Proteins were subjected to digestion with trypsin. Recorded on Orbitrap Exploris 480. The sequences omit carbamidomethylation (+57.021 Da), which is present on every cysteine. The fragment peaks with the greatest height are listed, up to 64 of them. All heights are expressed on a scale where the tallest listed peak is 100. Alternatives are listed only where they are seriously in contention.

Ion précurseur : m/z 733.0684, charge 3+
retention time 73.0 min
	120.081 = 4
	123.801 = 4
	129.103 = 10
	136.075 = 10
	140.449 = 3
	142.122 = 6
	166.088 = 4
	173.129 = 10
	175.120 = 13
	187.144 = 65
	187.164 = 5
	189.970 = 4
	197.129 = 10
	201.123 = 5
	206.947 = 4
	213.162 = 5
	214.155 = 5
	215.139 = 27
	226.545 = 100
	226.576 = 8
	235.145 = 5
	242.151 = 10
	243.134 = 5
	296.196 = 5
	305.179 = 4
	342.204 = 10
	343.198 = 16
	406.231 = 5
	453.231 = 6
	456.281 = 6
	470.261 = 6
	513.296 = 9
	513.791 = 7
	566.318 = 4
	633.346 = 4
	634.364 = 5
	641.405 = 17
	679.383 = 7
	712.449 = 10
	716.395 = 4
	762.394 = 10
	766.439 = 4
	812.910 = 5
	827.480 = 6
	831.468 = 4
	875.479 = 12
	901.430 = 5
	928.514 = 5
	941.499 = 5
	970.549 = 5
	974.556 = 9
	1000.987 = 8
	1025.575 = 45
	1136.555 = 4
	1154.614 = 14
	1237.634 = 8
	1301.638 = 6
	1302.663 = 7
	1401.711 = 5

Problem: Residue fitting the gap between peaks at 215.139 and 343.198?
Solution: The spacing comes out at 128.059. That corresponds to glutamine (Q), residue mass 128.059.

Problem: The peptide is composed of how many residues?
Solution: Its length is 20 residues.

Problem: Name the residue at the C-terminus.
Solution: Arginine, symbol R.

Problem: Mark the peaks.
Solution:
y1: 175.120
a2: 187.144
b2-H2O: 197.129
int. LV: 213.162
int. IQ-CO: 214.155
b2: 215.139
int. IQ: 242.151
int. EL: 243.134
int. LVE: 342.204
b3: 343.198
b4: 456.281
int. QLVE: 470.261
y10^2: 513.296
y6: 641.405
y7: 712.449
y15-H2O^2: 812.910
y8: 827.480
y9: 928.514
y10: 1025.575
y11: 1154.614
y12: 1301.638

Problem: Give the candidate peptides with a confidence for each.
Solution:
1. TIQLVELVM(+15.99)EPTDAPGALKR: high, 99%

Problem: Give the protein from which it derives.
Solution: Pyruvate decarboxylase (FOMPIDRAFT_1025354, S8DTF3, Fomitopsis schrenkii), residues 553 to 572.

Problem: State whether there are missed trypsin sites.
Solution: n = 1; after K19.

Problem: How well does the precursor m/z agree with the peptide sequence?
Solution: Taking 733.0681 as the calculated m/z, the error equals +0.4 ppm.